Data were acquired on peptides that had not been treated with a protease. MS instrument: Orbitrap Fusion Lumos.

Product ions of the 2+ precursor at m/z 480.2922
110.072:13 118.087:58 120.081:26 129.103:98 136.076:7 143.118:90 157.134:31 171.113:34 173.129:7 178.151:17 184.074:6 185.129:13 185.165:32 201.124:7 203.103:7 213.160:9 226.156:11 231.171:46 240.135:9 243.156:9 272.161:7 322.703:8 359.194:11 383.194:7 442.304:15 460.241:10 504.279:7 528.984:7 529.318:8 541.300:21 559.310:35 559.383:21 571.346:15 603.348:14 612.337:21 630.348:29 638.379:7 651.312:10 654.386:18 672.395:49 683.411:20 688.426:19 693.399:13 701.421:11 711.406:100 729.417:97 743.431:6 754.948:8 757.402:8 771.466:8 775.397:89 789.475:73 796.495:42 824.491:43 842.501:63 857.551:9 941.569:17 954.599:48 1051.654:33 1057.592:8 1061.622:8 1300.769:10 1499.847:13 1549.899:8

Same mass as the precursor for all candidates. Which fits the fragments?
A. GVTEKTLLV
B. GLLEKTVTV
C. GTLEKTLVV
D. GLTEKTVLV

Best fit: D
How many b and y ions does each candidate match? 4 for A, 4 for B, 7 for C and 10 for D.

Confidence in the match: very strong, 99%
Fragment ions: 118.087: y1 | 143.118: a2 | 171.113: b2 | 173.129: internal TV-CO | 201.124: internal TV | 213.160: y2-H2O | 231.171: y2 | 272.161: b3 | 359.194: internal TEK | 383.194: b4-H2O | 442.304: internal KTVL | 460.241: internal TEKT | 559.383: y5 | 612.337: b6-H2O | 630.348: b6 | 688.426: y6 | 701.421: a7 | 711.406: b7-H2O | 729.417: b7 | 771.466: y7-H2O | 789.475: y7 | 824.491: b8-H2O | 842.501: b8